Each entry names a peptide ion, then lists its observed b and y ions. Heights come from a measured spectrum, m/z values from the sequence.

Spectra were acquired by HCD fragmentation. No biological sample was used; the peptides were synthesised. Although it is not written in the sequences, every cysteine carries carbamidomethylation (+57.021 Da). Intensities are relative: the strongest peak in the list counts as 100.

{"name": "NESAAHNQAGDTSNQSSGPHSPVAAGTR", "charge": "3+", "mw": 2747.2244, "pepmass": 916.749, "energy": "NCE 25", "mass": [175.119, 244.093, 333.188, 402.162, 404.225, 473.199, 475.262, 496.767, 525.278, 568.794, 610.258, 612.310, 671.383, 724.301, 733.361, 758.416, 763.317, 827.401, 852.359, 884.914, 913.425, 923.397, 948.943, 992.527, 995.915, 1012.973, 1039.431, 1049.549, 1069.994, 1095.445, 1136.581, 1138.524, 1174.042, 1196.493, 1209.561, 1223.613, 1253.077, 1397.568, 1699.690], "abundance": [11, 38, 12, 22, 11, 18, 19, 31, 37, 30, 56, 25, 90, 30, 21, 49, 18, 100, 40, 37, 77, 35, 64, 18, 45, 17, 57, 22, 92, 48, 23, 64, 48, 13, 24, 21, 15, 14, 14], "assignment": ["y1", "b2", "y3", "b4", "y4", "b5", "y5", "y10++", "y11++", "y12++", "b6", "y13++", "y7", "b7", "y15++", "y8", "b15++", "y17++", "b8", "y18++", "y19++", "b9", "y20++", "y10", "b20++", "y21++", "b21++", "y11", "y22++", "b11", "y12", "y23++", "y24++", "b12", "y25++", "y13", "y26++", "b14", "b17"]}

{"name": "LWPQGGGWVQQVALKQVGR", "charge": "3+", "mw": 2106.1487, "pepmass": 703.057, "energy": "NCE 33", "mass": [175.119, 232.140, 300.171, 459.267, 587.362, 700.446, 763.434, 771.484, 791.944, 855.974, 870.552, 904.500, 998.611, 1126.669], "abundance": [27, 13, 20, 22, 24, 20, 10, 50, 79, 15, 21, 100, 23, 26], "assignment": ["y1", "y2", "b2", "y4", "y5", "y6", "y14++", "y7", "y15++", "y16++", "y8", "y17++", "y9", "y10"]}

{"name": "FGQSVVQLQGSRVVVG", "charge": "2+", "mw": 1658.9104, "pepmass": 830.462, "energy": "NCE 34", "mass": [175.108, 205.097, 333.156, 420.188, 519.256, 529.346, 616.378, 618.325, 644.344, 673.399, 693.878, 746.383, 801.458, 914.542, 1042.600, 1141.669, 1240.737, 1287.680, 1327.769, 1386.749], "abundance": [4, 14, 40, 13, 6, 5, 9, 3, 5, 37, 5, 2, 39, 49, 77, 100, 21, 2, 31, 3], "assignment": ["y2", "b2", "b3", "b4", "b5", "y5", "y6", "b6", "b12++", "y7", "b13++", "b7", "y8", "y9", "y10", "y11", "y12", "b12", "y13", "b13"]}

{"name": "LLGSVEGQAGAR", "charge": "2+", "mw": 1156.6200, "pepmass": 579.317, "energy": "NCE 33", "mass": [175.119, 227.175, 303.178, 371.229, 374.215, 559.295, 688.337, 787.406, 874.438, 931.459, 1044.543], "abundance": [29, 61, 7, 7, 8, 51, 52, 22, 12, 100, 7], "assignment": ["y1", "b2", "y3", "b4", "y4", "y6", "y7", "y8", "y9", "y10", "y11"]}

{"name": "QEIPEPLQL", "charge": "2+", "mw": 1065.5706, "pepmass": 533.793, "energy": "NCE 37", "mass": [132.102, 258.108, 260.160, 371.193, 468.245, 470.297, 597.288, 694.341, 807.425], "abundance": [65, 74, 28, 98, 24, 13, 100, 13, 14], "assignment": ["y1", "b2", "y2", "b3", "b4", "y4", "b5", "b6", "b7"]}

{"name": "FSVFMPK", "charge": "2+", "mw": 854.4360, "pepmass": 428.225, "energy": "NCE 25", "mass": [147.113, 235.108, 244.166, 311.175, 334.176, 354.691, 375.206, 481.245, 522.274, 621.343, 708.375], "abundance": [4, 39, 65, 8, 8, 1, 17, 2, 46, 82, 100], "assignment": ["y1", "b2", "y2", "y5++", "b3", "y6++", "y3", "b4", "y4", "y5", "y6"]}

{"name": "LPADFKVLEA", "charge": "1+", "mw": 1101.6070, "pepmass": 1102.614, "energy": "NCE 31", "mass": [211.144, 282.181, 332.182, 397.208, 544.277, 672.372, 706.413, 771.440, 884.524, 989.530, 1013.567], "abundance": [15, 9, 3, 47, 48, 85, 12, 100, 48, 4, 29], "assignment": ["b2", "b3", "y3", "b4", "b5", "b6", "y6", "b7", "b8", "y9", "b9"]}